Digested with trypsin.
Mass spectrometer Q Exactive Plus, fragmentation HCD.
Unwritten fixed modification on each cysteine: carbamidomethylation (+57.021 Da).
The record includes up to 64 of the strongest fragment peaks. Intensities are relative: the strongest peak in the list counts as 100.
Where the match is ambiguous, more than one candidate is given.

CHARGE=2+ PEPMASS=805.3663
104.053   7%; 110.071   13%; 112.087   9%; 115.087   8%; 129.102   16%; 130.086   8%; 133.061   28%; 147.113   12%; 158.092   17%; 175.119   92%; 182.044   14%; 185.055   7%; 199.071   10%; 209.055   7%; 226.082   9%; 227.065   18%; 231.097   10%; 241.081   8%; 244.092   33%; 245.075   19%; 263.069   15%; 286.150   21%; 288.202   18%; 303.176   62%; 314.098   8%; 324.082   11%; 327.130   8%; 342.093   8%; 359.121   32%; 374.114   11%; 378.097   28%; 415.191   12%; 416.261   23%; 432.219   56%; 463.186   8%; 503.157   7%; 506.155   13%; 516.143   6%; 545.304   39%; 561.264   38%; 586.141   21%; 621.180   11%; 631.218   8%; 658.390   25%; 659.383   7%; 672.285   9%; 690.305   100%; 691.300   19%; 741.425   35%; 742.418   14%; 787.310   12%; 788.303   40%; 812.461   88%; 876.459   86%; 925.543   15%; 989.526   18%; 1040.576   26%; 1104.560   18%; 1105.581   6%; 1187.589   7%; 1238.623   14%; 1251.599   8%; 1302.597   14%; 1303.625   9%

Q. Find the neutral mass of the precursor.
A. A neutral mass of 1608.718 Da follows from (m/z − 1.00728) × 2.

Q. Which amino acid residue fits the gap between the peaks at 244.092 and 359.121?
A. The interval measures 115.029 and matches aspartate (D), residue mass 115.027.

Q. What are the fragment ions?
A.
| m/z | ion |
|---|---|
| 104.053 | imm M |
| 112.087 | imm R-NH3 |
| 158.092 | y1-NH3 |
| 175.119 | y1 |
| 226.082 | b2-H2O |
| 227.065 | b2-NH3 |
| 244.092 | b2 |
| 288.202 | y2 |
| 342.093 | b3-NH3 |
| 359.121 | b3 |
| 378.097 | internal DM(ox)D |
| 416.261 | y3 |
| 506.155 | b4 |
| 545.304 | y4 |
| 621.180 | b5 |
| 658.390 | y5 |
| 741.425 | y6-CH4SO |
| 812.461 | y7-CH4SO |
| 876.459 | y7 |
| 925.543 | y8-CH4SO |
| 1040.576 | y9-CH4SO |
| 1104.560 | y9 |
| 1251.599 | y10 |

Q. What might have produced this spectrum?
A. DQDM(ox)DIAM(ox)IEQLR [very strong]

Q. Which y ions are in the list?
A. y1, y2, y3, y4, y5, y7, y9 and y10.

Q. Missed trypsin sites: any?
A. It has none.

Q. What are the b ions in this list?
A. b2, b3, b4 and b5.